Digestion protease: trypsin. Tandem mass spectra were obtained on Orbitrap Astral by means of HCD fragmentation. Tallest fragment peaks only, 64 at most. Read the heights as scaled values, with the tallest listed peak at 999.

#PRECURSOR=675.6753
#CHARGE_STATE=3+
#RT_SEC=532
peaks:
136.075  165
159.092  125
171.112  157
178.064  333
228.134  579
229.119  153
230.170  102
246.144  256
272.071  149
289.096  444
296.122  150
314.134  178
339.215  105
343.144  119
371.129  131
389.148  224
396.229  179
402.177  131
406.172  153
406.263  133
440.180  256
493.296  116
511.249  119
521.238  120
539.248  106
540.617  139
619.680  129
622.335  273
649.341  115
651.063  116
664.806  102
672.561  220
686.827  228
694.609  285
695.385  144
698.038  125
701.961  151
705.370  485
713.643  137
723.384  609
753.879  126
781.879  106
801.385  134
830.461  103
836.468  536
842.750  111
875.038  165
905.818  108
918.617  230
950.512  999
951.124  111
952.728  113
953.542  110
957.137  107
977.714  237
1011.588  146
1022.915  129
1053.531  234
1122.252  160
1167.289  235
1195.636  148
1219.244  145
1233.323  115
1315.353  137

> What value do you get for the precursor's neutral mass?
2024.004 Da, found by subtracting 1.00728 from the m/z and multiplying the difference by 3.

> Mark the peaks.
246.144 y_2 +QV; 406.172 y_3 +C[Carbamidomethyl]; 406.263 b_1 +[TMTpro]-T; 493.296 b_2 +S; 622.335 b_3 +E; 723.384 b_4 +T; 836.468 b_5 +I; 950.512 b_6 +N; 228.134 y_2-H2O; 229.119 y_2-NH3; 389.148 y_3-NH3; 695.385 a_4; 296.122 internal PTD-H2O; 314.134 internal PTD

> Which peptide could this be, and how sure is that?
[TMTpro]-TSETINPTDGSVIC[Carbamidomethyl]QV
How sure: 98%